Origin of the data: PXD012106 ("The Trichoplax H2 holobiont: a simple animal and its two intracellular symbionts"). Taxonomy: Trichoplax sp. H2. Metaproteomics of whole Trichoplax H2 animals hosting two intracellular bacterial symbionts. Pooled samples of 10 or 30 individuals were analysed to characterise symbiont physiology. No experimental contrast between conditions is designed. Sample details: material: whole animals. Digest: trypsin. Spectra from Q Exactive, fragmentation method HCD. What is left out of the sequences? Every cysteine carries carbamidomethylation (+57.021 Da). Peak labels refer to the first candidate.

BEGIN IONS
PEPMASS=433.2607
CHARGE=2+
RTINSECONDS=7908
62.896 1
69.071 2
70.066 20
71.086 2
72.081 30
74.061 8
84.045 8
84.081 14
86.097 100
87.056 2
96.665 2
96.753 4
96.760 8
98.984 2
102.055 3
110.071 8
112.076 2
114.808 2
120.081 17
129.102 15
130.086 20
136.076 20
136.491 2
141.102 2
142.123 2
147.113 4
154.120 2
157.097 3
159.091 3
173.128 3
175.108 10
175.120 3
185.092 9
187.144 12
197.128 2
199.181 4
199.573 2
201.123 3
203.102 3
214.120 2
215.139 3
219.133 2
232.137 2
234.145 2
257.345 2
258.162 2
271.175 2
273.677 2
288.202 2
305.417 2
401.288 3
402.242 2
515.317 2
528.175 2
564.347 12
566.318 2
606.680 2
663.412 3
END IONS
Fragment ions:
175.120,y1+ +R
288.202,y2+ +L
401.288,y3+ +I
564.347,y4+ +Y
663.412,y5+ +V
203.102,b2+ +TT
271.175,y2-NH3+
185.092,b2-H2O+
74.061,a1+
175.108,a2+
173.128,internal TV-CO
201.123,internal TV
72.081,Imm-V
86.097,Imm-L/I
136.076,Imm-Y
Candidate: TTVYILR (0.99)
Error: -0.1 ppm; Protein: Uncharacterized protein (TRIADDRAFT_60898, B3S9G4); Protein positions: 269-275; Precursor neutral mass: 864.507 Da; Residues whose order the peaks leave open: none